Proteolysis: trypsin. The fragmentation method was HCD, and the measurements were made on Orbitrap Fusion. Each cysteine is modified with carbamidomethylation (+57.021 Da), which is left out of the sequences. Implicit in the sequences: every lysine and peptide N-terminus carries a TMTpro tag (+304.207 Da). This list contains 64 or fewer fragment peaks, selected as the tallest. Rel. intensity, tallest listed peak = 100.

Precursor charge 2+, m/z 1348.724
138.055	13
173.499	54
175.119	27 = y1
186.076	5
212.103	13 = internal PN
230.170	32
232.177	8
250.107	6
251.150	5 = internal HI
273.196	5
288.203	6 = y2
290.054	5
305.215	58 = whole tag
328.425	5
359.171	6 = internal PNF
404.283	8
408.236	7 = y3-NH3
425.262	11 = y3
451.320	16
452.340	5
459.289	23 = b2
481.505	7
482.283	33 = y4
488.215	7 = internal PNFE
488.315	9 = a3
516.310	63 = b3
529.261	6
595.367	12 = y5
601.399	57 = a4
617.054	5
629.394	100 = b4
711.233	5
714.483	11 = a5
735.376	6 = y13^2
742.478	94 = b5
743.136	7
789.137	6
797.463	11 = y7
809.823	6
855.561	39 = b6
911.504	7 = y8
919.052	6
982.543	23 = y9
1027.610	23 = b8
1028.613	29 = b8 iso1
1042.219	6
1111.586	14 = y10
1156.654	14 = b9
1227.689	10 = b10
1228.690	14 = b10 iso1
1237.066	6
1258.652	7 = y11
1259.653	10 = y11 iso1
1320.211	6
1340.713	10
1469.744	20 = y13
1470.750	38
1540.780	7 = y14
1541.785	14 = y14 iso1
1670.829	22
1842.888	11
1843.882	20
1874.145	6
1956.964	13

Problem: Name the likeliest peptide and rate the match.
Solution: PGGLLLGDEAPNFEANTTIGHIR, 99%

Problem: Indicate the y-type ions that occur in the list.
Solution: y1, y2, y3, y4, y5, y7, y8, y9, y10, y11, y13 and y14.

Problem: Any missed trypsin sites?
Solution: Zero.